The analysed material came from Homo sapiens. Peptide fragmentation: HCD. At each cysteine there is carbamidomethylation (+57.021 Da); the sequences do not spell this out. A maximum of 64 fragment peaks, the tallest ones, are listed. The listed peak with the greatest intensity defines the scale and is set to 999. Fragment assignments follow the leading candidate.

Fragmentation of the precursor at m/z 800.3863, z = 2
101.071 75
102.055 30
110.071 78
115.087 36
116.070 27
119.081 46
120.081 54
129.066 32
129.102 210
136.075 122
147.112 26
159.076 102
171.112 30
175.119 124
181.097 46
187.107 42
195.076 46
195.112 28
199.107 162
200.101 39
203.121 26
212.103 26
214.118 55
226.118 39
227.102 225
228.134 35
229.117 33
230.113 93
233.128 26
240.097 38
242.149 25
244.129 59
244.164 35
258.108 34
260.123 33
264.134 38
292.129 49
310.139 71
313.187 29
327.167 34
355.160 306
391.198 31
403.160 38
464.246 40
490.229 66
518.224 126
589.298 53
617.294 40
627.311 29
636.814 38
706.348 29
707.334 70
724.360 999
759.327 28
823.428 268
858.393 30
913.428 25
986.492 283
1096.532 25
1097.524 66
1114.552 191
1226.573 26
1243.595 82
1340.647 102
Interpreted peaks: 175.12 (y1 +R), 464.25 (y4 +STT), 627.31 (y5 +Y), 724.36 (y6 +P), 823.43 (y7 +V), 986.49 (y8 +Y), 1114.55 (y9 +Q), 1243.60 (y10 +E), 1340.65 (y11 +P), 159.08 (b2 +TG), 260.12 (b3 +T), 706.35 (y6-H2O), 707.33 (y6-NH3), 1096.53 (y9-H2O), 1097.52 (y9-NH3), 1226.57 (y10-NH3), 759.33 (b7-H2O), 858.39 (b8-H2O), 171.11 (internal TP-CO), 181.10 (internal TP-H2O), 199.11 (internal TP), 227.10 (internal PE), 230.11 (internal EQ-CO), 240.10 (internal EQ-H2O), 258.11 (internal EQ), 264.13 (internal QY-CO), 292.13 (internal QY), 355.16 (internal PEQ), 391.20 (internal QYV), 518.22 (internal PEQY), 617.29 (internal PEQYV), 101.07 (Imm-Q), 102.06 (Imm-E), 136.08 (Imm-Y)
Call: TGTPEQYVPYSTTR
Confidence: secure, 99%
PTMs: none; Share of listed intensity explained: 74%; Cleavages seen: 10 of 13; Protein match: NADH dehydrogenase [ubiquinone] 1 alpha subcomplex subunit 12 (NDUFA12, Q9UI09); Order taken from the database: T1-G2, S11-T13